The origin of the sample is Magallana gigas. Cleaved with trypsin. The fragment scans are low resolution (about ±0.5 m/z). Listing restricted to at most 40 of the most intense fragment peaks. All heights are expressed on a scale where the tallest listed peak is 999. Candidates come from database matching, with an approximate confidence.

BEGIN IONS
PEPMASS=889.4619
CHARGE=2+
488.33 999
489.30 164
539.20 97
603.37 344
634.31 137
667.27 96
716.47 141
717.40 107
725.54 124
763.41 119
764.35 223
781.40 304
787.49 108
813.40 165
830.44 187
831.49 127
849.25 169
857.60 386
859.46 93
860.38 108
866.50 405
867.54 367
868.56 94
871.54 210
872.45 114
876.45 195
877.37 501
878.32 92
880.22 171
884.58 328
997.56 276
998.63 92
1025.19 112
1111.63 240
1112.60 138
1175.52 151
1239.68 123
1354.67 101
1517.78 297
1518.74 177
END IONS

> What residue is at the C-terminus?
Arginine, symbol R.

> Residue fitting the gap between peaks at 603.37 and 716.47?
Subtraction gives 113.10, which matches the residue mass of leucine or isoleucine (L/I) (113.08).

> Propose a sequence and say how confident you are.
1. IM[Oxidation]YDQNIPALDSILR	0.99

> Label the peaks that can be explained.
488.33 [y4] | 603.37 [y5] | 716.47 [y6] | 787.49 [y7] | 884.58 [y8] | 997.56 [y9] | 1111.63 [y10] | 1239.68 [y11] | 1354.67 [y12] | 1517.78 [y13] | 539.20 [b4] | 667.27 [b5] | 781.40 [b6] | 1175.52 [b10] | 763.41 [b6-H2O] | 764.35 [b6-NH3] | 876.45 [b7-H2O] | 877.37 [b7-NH3] | 489.30 [y4 13C] | 878.32 [b7-NH3 13C] | 998.63 [y9 13C] | 1112.60 [y10 13C] | 1518.74 [y13 13C]

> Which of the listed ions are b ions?
b4, b5, b6 and b10.

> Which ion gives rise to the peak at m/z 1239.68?
Ion: y11. m/z: 1239.68. Corresponds to the last 11 residues (QNIPALDSILR), charge 1+.

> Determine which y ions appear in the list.
y4, y5, y6, y7, y8, y9, y10, y11, y12 and y13.

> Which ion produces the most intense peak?
You are looking at y4 at m/z 488.33, which corresponds to the last 4 residues (SILR), charge 1+.